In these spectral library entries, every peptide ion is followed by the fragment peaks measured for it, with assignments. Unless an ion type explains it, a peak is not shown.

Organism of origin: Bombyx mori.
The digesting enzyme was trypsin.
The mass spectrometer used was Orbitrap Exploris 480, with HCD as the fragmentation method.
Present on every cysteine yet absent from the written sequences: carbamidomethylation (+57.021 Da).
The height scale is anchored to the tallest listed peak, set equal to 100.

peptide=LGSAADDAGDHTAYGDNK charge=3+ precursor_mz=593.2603
159.077 -> 49.1 <internal-SA>, 171.113 -> 97.8 <b2>, 187.072 -> 11.5 <internal-AD>, 198.088 -> 57.0 <internal-GSA-H2O>, 212.103 -> 9.6 <internal-SAA-H2O>, 216.099 -> 20.0 <internal-GSA>,
230.113 -> 10.9 <internal-SAA>, 231.062 -> 8.0 <internal-DD>, 240.135 -> 36.7 <b3-H2O>, 243.147 -> 6.7 <y2-H2O>, 244.128 -> 21.8 <y2-NH3>, 258.108 -> 8.9 <internal-AAD>,
258.144 -> 33.9 <b3>, 261.156 -> 100.0 <y2>, 287.136 -> 15.1 <internal-GSAA>, 302.099 -> 22.3 <internal-ADD>, 311.172 -> 15.3 <b4-H2O>, 345.141 -> 7.4 <internal-SAAD>,
373.134 -> 10.3 <internal-AADD>, 376.185 -> 10.1 <y3>, 433.205 -> 37.1 <y4>, 539.233 -> 11.6 <y10++>, 574.753 -> 29.4 <y11++>, 596.268 -> 30.6 <y5>,
623.256 -> 7.4 <y12-H2O++>, 632.268 -> 27.0 <y12++>, 667.307 -> 31.7 <y6>, 680.774 -> 7.6 <y13-H2O++>, 689.781 -> 34.1 <y13++>, 716.296 -> 19.7 <y14-H2O++>,
725.299 -> 56.6 <y14++>, 760.819 -> 20.3 <y15++>, 768.354 -> 35.9 <y7>, 804.334 -> 19.3 <y16++>, 823.840 -> 13.0 <y17-H2O++>, 832.844 -> 30.4 <y17++>,
905.411 -> 26.5 <y8>, 1020.431 -> 11.5 <y9>, 1060.443 -> 8.5 <y10-NH3>, 1077.465 -> 33.5 <y10>, 1148.501 -> 19.3 <y11>, 1263.522 -> 15.2 <y12>,
1361.527 -> 6.9 <y13-NH3>, 1378.555 -> 17.4 <y13>, 1449.582 -> 7.2 <y14>
Posterior probability: 99%

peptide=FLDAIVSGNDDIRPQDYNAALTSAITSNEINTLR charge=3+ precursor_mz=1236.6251
261.160 -> 30.6 <b2>, 272.162 -> 5.9 <internal-SAI>, 284.198 -> 4.7 <internal-AIV>, 288.205 -> 7.7 <y2>, 300.157 -> 48.6 <internal-LDA>, 376.188 -> 83.6 <b3>,
389.254 -> 8.3 <y3>, 399.226 -> 13.7 <internal-DAIV>, 413.243 -> 10.0 <internal-LDAI>, 419.231 -> 19.9 <a4>, 430.243 -> 20.4 <y7++>, 447.225 -> 100.0 <b4>,
486.266 -> 4.7 <y4-NH3>, 503.299 -> 14.2 <y4>, 532.315 -> 27.1 <a5>, 560.310 -> 37.6 <b5>, 616.385 -> 14.8 <y5>, 659.383 -> 15.3 <b6>,
745.428 -> 7.7 <y6>, 746.416 -> 7.2 <b7>, 859.468 -> 16.7 <y7>, 946.500 -> 36.9 <y8>, 1029.527 -> 5.6 <y9-H2O>, 1030.523 -> 7.0 <y9-NH3>,
1047.547 -> 80.5 <y9>, 1142.612 -> 4.5 <y10-H2O>, 1160.632 -> 53.9 <y10>, 1224.634 -> 10.1 <y22++>, 1231.668 -> 30.2 <y11>, 1272.677 -> 5.6 <y23-NH3++>,
1281.178 -> 22.0 <y23++>, 1318.703 -> 42.1 <y12>, 1338.686 -> 7.2 <y24++>, 1339.194 -> 13.3 <y24++ isotope>, 1402.722 -> 5.1 <y13-NH3>, 1416.719 -> 13.9 <b13>,
1419.751 -> 56.8 <y13>, 1473.725 -> 8.1 <b28-NH3++>, 1481.734 -> 19.6 <y27++>, 1482.238 -> 42.0 <b28++>, 1516.747 -> 13.0 <y28-NH3++>, 1525.250 -> 42.1 <y28++>,
1525.754 -> 96.3 <y28++ isotope>, 1532.831 -> 22.9 <y14>, 1566.279 -> 13.0 <y29-NH3++>, 1574.775 -> 50.5 <y29++>, 1603.870 -> 14.1 <y15>, 1631.321 -> 7.3 <y30++>,
1631.816 -> 24.6 <y30++ isotope>, 1756.859 -> 5.4 <b16>, 1952.023 -> 9.5 <y18>, 2176.057 -> 4.7 <b20>
Posterior probability: 99%

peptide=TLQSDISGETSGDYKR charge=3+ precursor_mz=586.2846
175.119 -> 17.5 <y1>, 187.145 -> 80.4 <a2>, 197.129 -> 3.0 <b2-H2O>, 215.140 -> 11.5 <b2>, 274.104 -> 2.7 <internal-SGE>, 298.141 -> 100.0 <internal-SDI-H2O>,
313.116 -> 4.8 <internal-QSD-H2O>, 316.151 -> 4.1 <internal-SDI>, 331.125 -> 6.5 <internal-QSD>, 412.220 -> 47.5 <b4-H2O>, 413.707 -> 2.8 <y7++>, 466.280 -> 7.9 <y3>,
506.739 -> 4.6 <y9++>, 541.249 -> 3.4 <y10-H2O++>, 638.328 -> 10.5 <y5>, 707.824 -> 4.4 <y13++>, 725.357 -> 18.6 <y6>, 762.853 -> 9.2 <y14-H2O++>,
763.351 -> 11.1 <y14-NH3++>, 826.407 -> 18.6 <y7>, 955.454 -> 6.4 <y8>, 1012.475 -> 17.8 <y9>, 1081.499 -> 3.1 <y10-H2O>, 1099.505 -> 30.5 <y10>,
1212.587 -> 4.4 <y11>
Posterior probability: 99%

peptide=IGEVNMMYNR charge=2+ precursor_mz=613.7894
136.076 -> 19.7 <immonium Y>, 143.118 -> 9.5 <a2>, 158.092 -> 3.4 <y1-NH3>, 159.077 -> 4.0 <internal-GE-CO>, 171.113 -> 52.0 <b2>, 175.119 -> 22.4 <y1>,
186.123 -> 4.9 <internal-VN-CO>, 187.072 -> 16.2 <internal-GE>, 201.124 -> 10.6 <internal-EV-CO>, 214.119 -> 6.1 <internal-VN>, 218.097 -> 2.6 <internal-NM-CO>, 229.117 -> 5.7 <internal-EV>,
246.090 -> 4.9 <internal-NM>, 268.130 -> 2.8 <internal-GEV-H2O>, 286.140 -> 11.9 <internal-GEV>, 289.163 -> 9.4 <y2>, 300.156 -> 43.4 <b3>, 325.151 -> 5.2 <internal-EVN-H2O>,
343.162 -> 3.1 <internal-EVN>, 345.160 -> 3.7 <internal-VNM>, 371.230 -> 6.4 <a4>, 377.132 -> 3.7 <internal-NMM>, 399.226 -> 3.7 <b4>, 435.200 -> 6.2 <y3-NH3>,
452.226 -> 23.5 <y3>, 496.241 -> 3.9 <b5-NH3>, 566.242 -> 4.4 <y4-NH3>, 583.267 -> 43.4 <y4>, 714.308 -> 39.7 <y5>, 811.323 -> 9.5 <y6-NH3>,
828.351 -> 100.0 <y6>, 910.393 -> 3.7 <y7-NH3>, 927.419 -> 46.8 <y7>, 1056.463 -> 18.1 <y8>, 1095.484 -> 6.6 <y9-H2O>, 1096.464 -> 7.7 <y9-NH3>,
1113.484 -> 90.2 <y9>
Posterior probability: 99%